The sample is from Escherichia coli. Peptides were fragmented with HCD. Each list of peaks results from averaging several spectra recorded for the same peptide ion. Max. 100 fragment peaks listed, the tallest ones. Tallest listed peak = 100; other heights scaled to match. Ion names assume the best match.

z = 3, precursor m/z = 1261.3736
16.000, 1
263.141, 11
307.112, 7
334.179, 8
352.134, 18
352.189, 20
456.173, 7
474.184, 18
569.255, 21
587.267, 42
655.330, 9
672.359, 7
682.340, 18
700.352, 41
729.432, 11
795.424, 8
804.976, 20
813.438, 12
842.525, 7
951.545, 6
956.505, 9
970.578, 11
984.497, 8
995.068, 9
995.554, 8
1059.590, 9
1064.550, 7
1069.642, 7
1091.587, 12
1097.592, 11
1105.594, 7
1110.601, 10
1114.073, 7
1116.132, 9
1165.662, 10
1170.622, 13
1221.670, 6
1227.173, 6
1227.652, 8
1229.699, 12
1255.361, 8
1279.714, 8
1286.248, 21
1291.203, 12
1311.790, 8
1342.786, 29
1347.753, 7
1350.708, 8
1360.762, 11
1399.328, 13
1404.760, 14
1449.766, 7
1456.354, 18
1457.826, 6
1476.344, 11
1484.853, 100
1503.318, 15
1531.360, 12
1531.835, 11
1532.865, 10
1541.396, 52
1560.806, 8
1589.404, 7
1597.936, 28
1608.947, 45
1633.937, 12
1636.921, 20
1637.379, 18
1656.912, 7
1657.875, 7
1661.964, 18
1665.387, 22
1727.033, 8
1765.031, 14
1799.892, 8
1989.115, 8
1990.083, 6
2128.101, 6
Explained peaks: b6-H2O (569.255) | b6 (587.267) | a7 (672.359) | b7-H2O (682.340) | b7 (700.352) | y7 (729.432) | b8-H2O (795.424) | y15++ (804.976) | b8 (813.438) | y8 (842.525) | y18++ (951.545) | y9 (970.578) | y19++ (995.068) | y19++ 13C (995.554) | y20++ (1059.590) | y10 (1069.642) | y21++ (1116.132) | y22++ (1165.662) | b24-H2O++ (1227.173) | b24-NH3++ (1227.652) | y23++ (1229.699) | prec-H2O+++ (1255.361) | y24++ (1286.248) | y12 (1311.790) | y25++ (1342.786) | y26++ (1399.328) | y28-H2O++ (1476.344) | y29-H2O++ (1532.865) | y30-H2O++ (1589.404) | y15 (1608.947) | y31++ (1633.937) | b32++ (1656.912) | y17 (1765.031) | y19 (1989.115)
Proposed sequence: IDTEGALLGN(+0.98)IILQVLESHGVPTVNKVQLGTTPVVR (high, 99%)
From protein: Glycine betaine-binding protein YehZ (yehZ, P33362) | Position in protein: 33-68